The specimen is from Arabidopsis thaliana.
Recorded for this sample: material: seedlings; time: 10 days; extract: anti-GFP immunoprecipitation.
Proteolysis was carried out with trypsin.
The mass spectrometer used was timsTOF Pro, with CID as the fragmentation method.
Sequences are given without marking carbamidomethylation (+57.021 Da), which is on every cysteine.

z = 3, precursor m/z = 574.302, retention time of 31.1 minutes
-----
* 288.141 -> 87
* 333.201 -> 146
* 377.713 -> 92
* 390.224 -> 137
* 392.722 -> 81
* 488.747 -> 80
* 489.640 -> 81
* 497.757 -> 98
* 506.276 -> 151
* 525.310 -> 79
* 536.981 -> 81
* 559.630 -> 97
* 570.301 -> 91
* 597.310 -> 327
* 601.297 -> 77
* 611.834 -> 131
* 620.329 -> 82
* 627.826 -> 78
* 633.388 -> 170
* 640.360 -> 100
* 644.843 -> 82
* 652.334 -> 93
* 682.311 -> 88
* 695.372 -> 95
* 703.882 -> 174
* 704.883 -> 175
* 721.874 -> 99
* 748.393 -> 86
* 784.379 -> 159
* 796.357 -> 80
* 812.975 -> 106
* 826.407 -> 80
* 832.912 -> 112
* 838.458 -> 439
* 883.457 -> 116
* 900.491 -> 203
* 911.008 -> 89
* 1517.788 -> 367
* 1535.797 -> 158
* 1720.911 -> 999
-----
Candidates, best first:
#1 GKEPKDEVQIYTWK (confidence 90%)
PTMs: none | Formula: C79H121N19O24 | Bond coverage: 6 of 13 | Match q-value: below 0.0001 | Precursor neutral mass: 1719.884 Da | Residues whose order the peaks leave open: G1-K2, P4-E7, Q9-I10, Y11-T12, W13-K14
Fragment assignments: 1720.91 -> parent, 838.46 -> y6, 1517.79 -> y12-H2O, 597.31 -> y4, 703.88 -> y11^2, 784.38 -> b7, 1535.80 -> y12, 333.20 -> y2, 883.46 -> b8, 497.76 -> b9-NH3^2, 695.37 -> y11-NH3^2